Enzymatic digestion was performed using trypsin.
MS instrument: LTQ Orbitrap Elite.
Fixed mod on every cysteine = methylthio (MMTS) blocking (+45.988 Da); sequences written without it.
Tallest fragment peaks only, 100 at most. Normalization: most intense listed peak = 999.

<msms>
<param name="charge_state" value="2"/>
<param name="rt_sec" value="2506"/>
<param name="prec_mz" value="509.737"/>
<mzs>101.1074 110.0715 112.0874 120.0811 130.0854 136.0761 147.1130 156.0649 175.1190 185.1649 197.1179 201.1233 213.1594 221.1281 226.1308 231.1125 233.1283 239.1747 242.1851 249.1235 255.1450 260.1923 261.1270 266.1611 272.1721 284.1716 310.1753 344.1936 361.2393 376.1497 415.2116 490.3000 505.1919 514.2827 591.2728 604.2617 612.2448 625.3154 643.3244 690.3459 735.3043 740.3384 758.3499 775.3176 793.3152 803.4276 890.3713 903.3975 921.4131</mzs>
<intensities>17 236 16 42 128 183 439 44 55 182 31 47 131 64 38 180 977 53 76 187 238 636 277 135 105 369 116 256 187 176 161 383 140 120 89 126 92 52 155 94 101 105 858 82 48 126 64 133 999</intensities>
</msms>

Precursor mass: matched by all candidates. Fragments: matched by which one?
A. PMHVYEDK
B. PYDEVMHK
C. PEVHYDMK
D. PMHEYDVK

PYDEVMHK, listed as B. Compare the matched b and y ions: 2 for A, 12 for B, 2 for C and 2 for D.

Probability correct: 99%
Peak assignments: 101.1074 imm K, 110.0715 imm H, 130.0854 y1-NH3, 136.0761 imm Y, 147.1130 y1, 233.1283 a2, 261.1270 b2, 266.1611 y2-H2O, 284.1716 y2, 376.1497 b3, 415.2116 y3, 505.1919 b4, 514.2827 y4, 604.2617 b5, 625.3154 y5-H2O, 643.3244 y5, 735.3043 b6, 740.3384 y6-H2O, 758.3499 y6, 903.3975 y7-H2O, 921.4131 y7